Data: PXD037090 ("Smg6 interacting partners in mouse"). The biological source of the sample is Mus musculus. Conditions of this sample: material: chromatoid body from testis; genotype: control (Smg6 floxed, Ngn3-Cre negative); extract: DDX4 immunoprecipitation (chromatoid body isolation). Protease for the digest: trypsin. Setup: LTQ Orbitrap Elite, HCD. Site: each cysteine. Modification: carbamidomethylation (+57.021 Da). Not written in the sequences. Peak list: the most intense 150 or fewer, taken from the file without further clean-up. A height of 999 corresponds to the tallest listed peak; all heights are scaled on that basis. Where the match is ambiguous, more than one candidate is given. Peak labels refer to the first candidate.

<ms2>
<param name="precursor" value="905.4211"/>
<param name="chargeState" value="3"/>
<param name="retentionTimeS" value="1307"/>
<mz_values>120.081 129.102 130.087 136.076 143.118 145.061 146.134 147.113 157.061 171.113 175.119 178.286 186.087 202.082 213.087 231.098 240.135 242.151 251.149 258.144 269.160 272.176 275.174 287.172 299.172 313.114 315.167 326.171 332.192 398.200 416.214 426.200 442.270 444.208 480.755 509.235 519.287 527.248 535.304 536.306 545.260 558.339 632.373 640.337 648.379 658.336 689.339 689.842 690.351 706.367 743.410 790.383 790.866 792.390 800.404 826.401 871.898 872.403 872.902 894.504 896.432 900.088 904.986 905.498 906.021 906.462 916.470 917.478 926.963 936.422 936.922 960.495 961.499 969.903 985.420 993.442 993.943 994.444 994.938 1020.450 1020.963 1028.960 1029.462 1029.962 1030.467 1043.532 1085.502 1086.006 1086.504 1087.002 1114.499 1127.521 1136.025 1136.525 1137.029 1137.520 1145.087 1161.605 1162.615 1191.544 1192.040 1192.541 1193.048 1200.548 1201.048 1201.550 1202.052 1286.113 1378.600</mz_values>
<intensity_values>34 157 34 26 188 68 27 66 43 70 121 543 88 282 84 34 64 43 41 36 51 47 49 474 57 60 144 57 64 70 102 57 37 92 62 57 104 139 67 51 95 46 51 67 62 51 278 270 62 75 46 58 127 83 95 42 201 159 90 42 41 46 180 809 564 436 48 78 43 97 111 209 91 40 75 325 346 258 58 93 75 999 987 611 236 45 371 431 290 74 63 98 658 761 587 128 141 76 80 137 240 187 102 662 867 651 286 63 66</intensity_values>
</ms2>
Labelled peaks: 175.12 = y1+ +R; 519.29 = y5+; 632.37 = y6+ +I; 960.50 = y9+ +PAC; 480.76 = y9++; 689.34 = y12++ +RCT; 871.90 = y15++ +YSD; 936.42 = y16++ +E; 993.44 = y17++ +N; 1028.96 = y18++ +A; 1085.50 = y19++ +I; 1136.03 = y20++ +T; 1200.55 = y21++ +E; 145.06 = b2+ +SG; 202.08 = b3+ +G; 315.17 = b4+ +I; 444.21 = b5+ +E; 545.26 = b6+ +T; 658.34 = b7+ +I; 1043.53 = y10-H2O+; 1020.45 = y18-NH3++; 1127.52 = y20-NH3++; 1191.54 = y21-H2O++; 1192.04 = y21-NH3++; 426.20 = b5-H2O+; 527.25 = b6-H2O+; 826.40 = b9-NH3+; 287.17 = a4+; 416.21 = a5+; 143.12 = internal-GI-CO; 171.11 = internal-GI; 186.09 = internal-AN; 213.09 = internal-ET-H2O; 231.10 = internal-ET; 240.14 = internal-SLG-H2O; 258.14 = internal-SLG; 299.17 = internal-IAN; 136.08 = imm Y; 689.84 = y12++ iso1; 872.40 = y15++ iso1; 872.90 = y15++ iso2; 936.92 = y16++ iso1; 961.50 = y9+ iso1; 993.94 = y17++ iso1; 994.44 = y17++ iso2; 994.94 = y17++ iso3; 1029.46 = y18++ iso1; 1029.96 = y18++ iso2; 1030.47 = y18++ iso3; 1086.01 = y19++ iso1; 1086.50 = y19++ iso2; 1087.00 = y19++ iso3; 1136.53 = y20++ iso1; 1137.03 = y20++ iso2; 1192.54 = y21-NH3++ iso1; 1193.05 = y21-NH3++ iso2; 1201.05 = y21++ iso1; 1201.55 = y21++ iso2; 1202.05 = y21++ iso3
Top hit: SGGIETIANEYSDRCTPACISLGSR
Confidence: 99%
Could also be: none
PTMs: only the fixed ones
Chemical formula: C110H180N34O42S2
Measured neutral mass: 2713.241 Da